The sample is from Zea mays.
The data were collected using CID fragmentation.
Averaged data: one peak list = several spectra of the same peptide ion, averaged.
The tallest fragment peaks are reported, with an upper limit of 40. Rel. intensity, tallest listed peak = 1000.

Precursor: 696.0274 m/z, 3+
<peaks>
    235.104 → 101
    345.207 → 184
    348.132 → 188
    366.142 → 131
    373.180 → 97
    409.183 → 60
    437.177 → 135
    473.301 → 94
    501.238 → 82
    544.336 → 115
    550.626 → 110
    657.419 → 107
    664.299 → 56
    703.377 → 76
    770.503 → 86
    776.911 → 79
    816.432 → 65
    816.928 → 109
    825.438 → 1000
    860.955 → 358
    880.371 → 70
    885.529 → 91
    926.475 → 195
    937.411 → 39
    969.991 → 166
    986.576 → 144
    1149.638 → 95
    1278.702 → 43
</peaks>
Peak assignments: 345.207 y3 +PTK, 473.301 y4 +K, 544.336 y5 +A, 657.419 y6 +L, 770.503 y7 +L, 885.529 y8 +D, 986.576 y9 +T, 1149.638 y10 +Y, 703.377 y12++ +QQ, 776.911 y13++ +F, 825.438 y14++ +P, 860.955 y15++ +A, 926.475 y16++ +M, 969.991 y17++ +S, 235.104 b2 +FS, 366.142 b3 +M, 437.177 b4 +A, 937.411 b8, 816.432 y14-H2O++, 816.928 y14-NH3++, 348.132 b3-H2O, 409.183 a4, 373.180 int(PFQ), 501.238 int(PFQQ), 664.299 int(PFQQY)
Peptide: FSMAPFQQYTDLLAKPTK
Match confidence: 99%
Elemental formula: C97H148N22O27S
Calculated monoisotopic mass: 2085.0605 Da
Explained intensity: 95%